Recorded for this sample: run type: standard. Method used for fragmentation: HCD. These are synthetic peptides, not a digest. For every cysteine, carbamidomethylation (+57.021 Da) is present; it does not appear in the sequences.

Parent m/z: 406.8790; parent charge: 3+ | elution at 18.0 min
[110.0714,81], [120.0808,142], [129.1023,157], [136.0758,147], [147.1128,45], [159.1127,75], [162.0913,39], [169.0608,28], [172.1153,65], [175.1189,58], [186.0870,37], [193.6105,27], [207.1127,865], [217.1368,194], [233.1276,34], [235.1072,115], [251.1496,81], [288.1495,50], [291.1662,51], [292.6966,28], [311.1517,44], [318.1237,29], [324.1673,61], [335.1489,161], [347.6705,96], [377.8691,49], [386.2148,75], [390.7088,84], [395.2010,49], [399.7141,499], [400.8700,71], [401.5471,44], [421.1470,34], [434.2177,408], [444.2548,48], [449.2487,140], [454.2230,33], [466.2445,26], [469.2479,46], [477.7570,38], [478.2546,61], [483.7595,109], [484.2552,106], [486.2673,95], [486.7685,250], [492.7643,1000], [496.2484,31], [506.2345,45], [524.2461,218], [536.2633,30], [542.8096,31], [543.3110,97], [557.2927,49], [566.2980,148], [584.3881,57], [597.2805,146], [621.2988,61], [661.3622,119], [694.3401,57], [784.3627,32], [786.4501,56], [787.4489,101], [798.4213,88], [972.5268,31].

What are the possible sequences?
SFSVHNQKGSK
ID confidence: near certain
Not ruled out: n/a

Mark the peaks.
147.1128 y1, 291.1662 y3, 661.3622 y6, 798.4213 y7, 399.7141 y7^2+, 449.2487 y8^2+, 492.7643 y9^2+, 566.2980 y10^2+, 377.8691 y10^3+, 235.1072 b2, 129.1023 y1-H2O, 390.7088 y7-H2O^2+, 483.7595 y9-H2O^2+, 484.2552 y9-NH3^2+, 557.2927 y10-H2O^2+, 207.1127 a2, 324.1673 internal SVH, 110.0714 Imm-H, 120.0808 Imm-F